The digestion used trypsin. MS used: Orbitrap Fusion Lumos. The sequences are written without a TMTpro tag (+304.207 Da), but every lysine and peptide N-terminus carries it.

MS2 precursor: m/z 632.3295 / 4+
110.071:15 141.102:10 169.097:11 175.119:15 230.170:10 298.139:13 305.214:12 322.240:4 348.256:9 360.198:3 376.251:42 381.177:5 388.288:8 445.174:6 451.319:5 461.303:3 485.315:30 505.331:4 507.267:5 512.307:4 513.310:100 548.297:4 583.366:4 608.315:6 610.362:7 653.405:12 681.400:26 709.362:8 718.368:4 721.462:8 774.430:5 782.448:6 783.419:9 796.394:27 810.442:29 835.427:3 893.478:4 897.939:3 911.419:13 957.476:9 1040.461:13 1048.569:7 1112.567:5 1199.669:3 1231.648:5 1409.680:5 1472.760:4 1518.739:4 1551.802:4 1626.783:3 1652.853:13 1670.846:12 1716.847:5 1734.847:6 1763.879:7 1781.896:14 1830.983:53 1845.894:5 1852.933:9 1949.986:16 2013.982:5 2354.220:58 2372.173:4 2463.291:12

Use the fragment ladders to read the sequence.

The precursor ion (m/z 632.3295, charge 4+) has a neutral mass of 2525.289 Da.

Take water plus a proton (19.018) as the start and read the y series from the C-terminus:
y1 175.119: +156.101 = R
y3 360.198: +185.079 = a gap consistent with A + N, or G + Q
y4 507.267: +147.069 = F
y5 608.315: +101.048 = T
y6 709.362: +101.047 = T
y7 796.394: +87.032 = S
y8 911.419: +115.025 = D
y9 1040.461: +129.042 = E
y10 1472.760: +432.299 = K(+304.21)
y12 1716.847: +244.087 = a gap consistent with D + E, or M(+15.99) + P
y13 1845.894: +129.047 = E
y15 2013.982: +168.088 = a gap consistent with A + P
Gap between the last y ion and the whole peptide (MH+): 512.31 = a gap consistent with A + H, after taking off the terminal +304.21

Stepping through the b ions from the N-terminus, beginning from a proton (1.007):
b1 376.251: +375.244 = A with the terminal +304.21
b2 513.310: +137.059 = H
b3 610.362: +97.052 = P
b4 681.400: +71.038 = A
b5 810.442: +129.042 = E
b6 957.476: +147.034 = M(+15.99)

Across the two ladders, b 957.476 to the complement of y 1472.760: 97.07 = P

Reading, N- to C-terminus: AHPAEM(ox)PKEDSTTF[185.079 Da]R (unresolved stretches are given as masses).

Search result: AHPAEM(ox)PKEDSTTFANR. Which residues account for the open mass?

AN weighs 185.080, for the gap of 185.079.
The peptide's calculated mass is 2525.283 Da.

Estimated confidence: 99%
Ion assignments: 175.119 = y1, 360.198 = y3, 507.267 = y4, 608.315 = y5, 709.362 = y6, 796.394 = y7, 911.419 = y8, 1040.461 = y9, 1472.760 = y10, 1716.847 = y12, 1845.894 = y13, 2013.982 = y15, 376.251 = b1, 513.310 = b2, 610.362 = b3, 681.400 = b4, 810.442 = b5, 957.476 = b6, 1551.802 = y11-H2O, 1652.853 = y12-CH4SO, 1781.896 = y13-CH4SO, 1852.933 = y14-CH4SO, 1949.986 = y15-CH4SO, 893.478 = b6-CH4SO, 348.256 = a1, 485.315 = a2, 653.405 = a4, 782.448 = a5, 141.102 = int(PA-CO), 169.097 = int(PA), 298.139 = int(PAE), 445.174 = int(PAEM(ox)), 774.430 = int(PKED), 110.071 = imm. H, 305.214 = cleaved tag